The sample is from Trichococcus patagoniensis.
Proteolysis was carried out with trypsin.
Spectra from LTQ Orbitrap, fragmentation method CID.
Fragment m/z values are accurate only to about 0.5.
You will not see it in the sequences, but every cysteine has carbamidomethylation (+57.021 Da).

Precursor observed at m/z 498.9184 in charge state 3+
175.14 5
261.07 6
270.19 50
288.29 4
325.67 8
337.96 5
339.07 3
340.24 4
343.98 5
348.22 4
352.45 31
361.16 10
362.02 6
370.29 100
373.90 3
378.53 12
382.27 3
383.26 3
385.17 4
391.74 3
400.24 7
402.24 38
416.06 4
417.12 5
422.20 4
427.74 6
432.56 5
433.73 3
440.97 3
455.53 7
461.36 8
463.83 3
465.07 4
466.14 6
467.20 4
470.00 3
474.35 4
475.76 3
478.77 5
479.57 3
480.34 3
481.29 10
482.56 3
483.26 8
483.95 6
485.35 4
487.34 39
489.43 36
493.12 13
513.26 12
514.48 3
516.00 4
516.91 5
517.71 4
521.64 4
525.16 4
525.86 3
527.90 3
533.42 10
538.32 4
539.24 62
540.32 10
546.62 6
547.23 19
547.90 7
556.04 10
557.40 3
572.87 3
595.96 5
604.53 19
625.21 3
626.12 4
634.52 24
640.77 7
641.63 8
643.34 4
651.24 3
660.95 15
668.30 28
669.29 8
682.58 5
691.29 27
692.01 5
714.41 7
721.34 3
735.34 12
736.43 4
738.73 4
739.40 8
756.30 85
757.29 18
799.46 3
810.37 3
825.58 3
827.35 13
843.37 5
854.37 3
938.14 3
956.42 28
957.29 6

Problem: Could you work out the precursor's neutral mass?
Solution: Neutral mass = 3 × (m/z − 1.00728) = 1493.733 Da.

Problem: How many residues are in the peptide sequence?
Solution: 12 residues long.

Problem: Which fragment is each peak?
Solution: 175.14 is y1, 270.19 is y2-H2O or y4²⁺, 361.16 is y6-H2O²⁺, 370.29 is y6²⁺, 378.53 is b6²⁺, 402.24 is y3, 461.36 is y11³⁺, 493.12 is precursor-H2O³⁺, 513.26 is b4, 539.24 is y4, 540.32 is y4 iso1, 547.23 is b9²⁺ or y9-H2O²⁺, 556.04 is y9²⁺, 604.53 is b10²⁺, 634.52 is y10²⁺, 660.95 is b11²⁺, 668.30 is y5, 669.29 is y5 iso1, 691.29 is y11²⁺, 739.40 is y6, 756.30 is b6, 757.29 is b6 iso1, 827.35 is b7, 854.37 is y7, 956.42 is b8, 957.29 is b8 iso1

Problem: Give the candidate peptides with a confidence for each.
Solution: LNREQDAEHNLR [0.99]

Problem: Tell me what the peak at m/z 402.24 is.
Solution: m/z 402.24 is due to y3, that is, the last 3 residues (NLR), charge 1+.

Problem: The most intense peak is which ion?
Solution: The ion y6²⁺ gives the peak at m/z 370.29; it corresponds to the last 6 residues (AEHNLR), charge 2+.

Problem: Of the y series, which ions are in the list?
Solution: y1, y3, y4, y5, y6, y7, y9, y10 and y11.

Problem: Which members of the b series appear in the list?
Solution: b4, b6, b7, b8, b10 and b11.